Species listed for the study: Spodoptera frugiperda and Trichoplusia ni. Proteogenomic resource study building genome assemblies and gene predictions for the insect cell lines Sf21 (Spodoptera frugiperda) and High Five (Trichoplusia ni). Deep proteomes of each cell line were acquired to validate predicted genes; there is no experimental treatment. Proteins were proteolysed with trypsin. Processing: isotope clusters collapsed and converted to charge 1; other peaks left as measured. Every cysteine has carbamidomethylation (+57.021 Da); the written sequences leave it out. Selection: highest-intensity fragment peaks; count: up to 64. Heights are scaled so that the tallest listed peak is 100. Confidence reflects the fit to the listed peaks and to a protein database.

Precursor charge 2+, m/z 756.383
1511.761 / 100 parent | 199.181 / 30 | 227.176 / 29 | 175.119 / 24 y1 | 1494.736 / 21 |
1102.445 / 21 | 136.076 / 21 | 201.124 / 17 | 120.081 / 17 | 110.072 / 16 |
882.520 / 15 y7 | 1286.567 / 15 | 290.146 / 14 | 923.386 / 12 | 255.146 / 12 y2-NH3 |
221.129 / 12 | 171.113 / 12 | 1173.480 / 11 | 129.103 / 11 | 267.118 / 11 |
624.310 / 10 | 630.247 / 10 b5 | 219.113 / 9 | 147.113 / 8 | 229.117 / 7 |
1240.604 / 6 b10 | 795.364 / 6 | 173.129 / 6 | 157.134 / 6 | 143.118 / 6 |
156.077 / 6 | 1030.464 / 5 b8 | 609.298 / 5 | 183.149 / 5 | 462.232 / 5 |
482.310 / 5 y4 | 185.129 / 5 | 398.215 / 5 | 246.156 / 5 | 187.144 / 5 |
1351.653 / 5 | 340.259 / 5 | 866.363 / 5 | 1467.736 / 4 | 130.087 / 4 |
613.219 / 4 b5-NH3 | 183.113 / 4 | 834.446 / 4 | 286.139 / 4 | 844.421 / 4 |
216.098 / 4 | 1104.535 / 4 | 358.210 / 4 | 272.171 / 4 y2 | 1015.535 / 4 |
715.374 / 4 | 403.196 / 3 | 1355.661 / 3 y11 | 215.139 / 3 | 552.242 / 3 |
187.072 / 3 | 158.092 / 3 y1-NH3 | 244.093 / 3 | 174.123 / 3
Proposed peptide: RDENDWTIPLPR
Confidence in the match: 90%
Lower-ranked matches: -
Molecular formula: C66H102N20O21
Theoretical neutral mass: 1510.7528 Da
Matched intensity: 30%
Bonds covered: 5 of 11
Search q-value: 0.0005
Source protein: RNA helicase (SFRICE_012709, A0A2H1W3F8)
Protein positions: 191-202
Stretches of unproven order: D2-D5, W6-I8, P9-L10